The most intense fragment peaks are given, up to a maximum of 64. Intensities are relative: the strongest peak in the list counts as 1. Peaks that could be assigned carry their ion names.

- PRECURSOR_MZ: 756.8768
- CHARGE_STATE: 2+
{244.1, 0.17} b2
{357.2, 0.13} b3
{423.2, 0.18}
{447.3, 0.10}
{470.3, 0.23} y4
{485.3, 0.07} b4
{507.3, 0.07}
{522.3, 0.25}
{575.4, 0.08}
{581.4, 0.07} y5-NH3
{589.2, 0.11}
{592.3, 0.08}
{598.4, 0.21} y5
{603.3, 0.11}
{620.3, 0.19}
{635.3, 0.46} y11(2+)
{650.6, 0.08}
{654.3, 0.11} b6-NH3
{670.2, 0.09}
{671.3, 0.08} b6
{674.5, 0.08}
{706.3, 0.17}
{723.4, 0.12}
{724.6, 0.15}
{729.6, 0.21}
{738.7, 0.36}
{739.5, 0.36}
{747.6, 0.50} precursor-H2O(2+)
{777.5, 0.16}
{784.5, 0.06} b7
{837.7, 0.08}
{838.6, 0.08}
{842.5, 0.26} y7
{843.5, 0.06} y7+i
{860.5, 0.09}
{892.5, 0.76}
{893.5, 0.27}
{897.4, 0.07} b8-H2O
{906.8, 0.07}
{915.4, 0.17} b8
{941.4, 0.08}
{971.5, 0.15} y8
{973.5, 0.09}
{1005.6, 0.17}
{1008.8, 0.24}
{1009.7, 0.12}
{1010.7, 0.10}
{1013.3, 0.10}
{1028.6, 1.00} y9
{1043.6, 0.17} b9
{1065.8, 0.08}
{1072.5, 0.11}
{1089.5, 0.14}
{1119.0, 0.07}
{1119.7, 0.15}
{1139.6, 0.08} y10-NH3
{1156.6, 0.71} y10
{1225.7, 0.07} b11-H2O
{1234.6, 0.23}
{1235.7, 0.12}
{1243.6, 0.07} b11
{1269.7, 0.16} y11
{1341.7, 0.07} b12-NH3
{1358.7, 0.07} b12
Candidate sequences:
1. DQIQGELMQSLDK(+8) - confident, 99%
Modified residues: a heavy SILAC label on K13; Formula: C56[13C]6H105N15[15N]2O24S; Calculated monoisotopic mass: 1511.7381 Da; Mass error: +0.6 ppm; Order not fixed by the main ion series: D1-Q2, S10-L11

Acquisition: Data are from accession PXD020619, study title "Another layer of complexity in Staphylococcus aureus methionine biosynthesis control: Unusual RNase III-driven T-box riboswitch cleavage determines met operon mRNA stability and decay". Origin (species): Staphylococcus aureus subsp. aureus str. Newman. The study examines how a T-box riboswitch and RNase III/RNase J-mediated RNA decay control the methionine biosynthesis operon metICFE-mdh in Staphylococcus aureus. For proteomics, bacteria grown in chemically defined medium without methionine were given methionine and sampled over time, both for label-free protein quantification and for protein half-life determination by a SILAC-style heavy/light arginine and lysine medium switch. Conditions of this sample: strain: Newman; material: cells; medium: chemically defined medium without methionine; treatment: methionine addition after methionine deprivation; dose: 10 mM methionine. The digest was prepared with trypsin. Fragment m/z values are accurate only to about 0.5.